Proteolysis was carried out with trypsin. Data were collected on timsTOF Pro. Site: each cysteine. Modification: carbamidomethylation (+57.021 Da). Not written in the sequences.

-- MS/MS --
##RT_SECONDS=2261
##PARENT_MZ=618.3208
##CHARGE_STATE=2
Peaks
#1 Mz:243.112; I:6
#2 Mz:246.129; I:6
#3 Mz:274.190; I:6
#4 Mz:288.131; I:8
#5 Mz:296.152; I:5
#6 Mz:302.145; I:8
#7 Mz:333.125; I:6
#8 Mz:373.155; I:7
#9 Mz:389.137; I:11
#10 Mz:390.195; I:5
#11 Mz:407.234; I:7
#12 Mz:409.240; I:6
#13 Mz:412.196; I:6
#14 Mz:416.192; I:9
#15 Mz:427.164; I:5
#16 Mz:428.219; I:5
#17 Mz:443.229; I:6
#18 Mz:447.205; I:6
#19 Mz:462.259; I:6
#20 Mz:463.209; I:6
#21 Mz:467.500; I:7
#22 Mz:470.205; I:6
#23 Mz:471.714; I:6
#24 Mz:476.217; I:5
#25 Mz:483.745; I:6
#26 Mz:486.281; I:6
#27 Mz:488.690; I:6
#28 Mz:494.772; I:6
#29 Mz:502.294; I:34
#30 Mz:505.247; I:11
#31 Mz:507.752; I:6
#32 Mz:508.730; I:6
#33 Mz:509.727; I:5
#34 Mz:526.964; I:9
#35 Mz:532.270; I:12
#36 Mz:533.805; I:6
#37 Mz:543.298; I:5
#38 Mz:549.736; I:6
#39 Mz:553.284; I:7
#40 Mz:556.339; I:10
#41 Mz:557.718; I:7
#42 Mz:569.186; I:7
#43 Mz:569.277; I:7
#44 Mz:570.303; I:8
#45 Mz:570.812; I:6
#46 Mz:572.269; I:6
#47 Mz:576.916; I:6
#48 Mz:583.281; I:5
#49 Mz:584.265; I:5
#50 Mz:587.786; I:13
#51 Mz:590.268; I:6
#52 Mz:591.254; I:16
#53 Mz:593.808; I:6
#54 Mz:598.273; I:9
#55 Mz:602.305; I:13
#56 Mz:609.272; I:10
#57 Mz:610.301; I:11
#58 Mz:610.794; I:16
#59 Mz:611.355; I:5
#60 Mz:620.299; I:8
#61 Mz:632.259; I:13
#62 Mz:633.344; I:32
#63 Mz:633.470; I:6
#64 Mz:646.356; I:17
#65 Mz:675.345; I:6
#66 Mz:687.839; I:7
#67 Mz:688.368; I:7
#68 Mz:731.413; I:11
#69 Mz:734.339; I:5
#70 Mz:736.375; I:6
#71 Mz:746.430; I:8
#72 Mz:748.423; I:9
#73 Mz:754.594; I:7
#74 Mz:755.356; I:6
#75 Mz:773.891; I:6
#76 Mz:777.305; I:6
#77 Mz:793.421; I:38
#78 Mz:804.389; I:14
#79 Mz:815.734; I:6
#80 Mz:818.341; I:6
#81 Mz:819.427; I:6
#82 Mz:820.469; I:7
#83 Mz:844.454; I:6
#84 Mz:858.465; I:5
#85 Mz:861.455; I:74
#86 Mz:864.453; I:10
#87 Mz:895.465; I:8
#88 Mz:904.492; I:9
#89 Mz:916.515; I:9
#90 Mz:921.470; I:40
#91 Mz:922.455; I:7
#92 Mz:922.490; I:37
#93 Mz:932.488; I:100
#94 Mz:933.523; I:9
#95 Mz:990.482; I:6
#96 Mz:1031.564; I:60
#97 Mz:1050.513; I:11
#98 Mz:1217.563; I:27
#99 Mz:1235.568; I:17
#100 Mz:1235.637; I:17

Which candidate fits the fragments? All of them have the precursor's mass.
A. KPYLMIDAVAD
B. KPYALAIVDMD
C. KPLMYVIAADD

A = KPYLMIDAVAD. Ion types: b and y; matched: 7 for A, 1 for B and 2 for C.

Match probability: 99%
Peak annotations:
y7: 734.34
b4: 502.29
b5: 633.34
b6: 746.43
b7: 861.46
b8: 932.49
b9: 1031.56
b10-NH3++: 543.30
a8: 904.49
p: 1235.64
PYLM internal: 505.25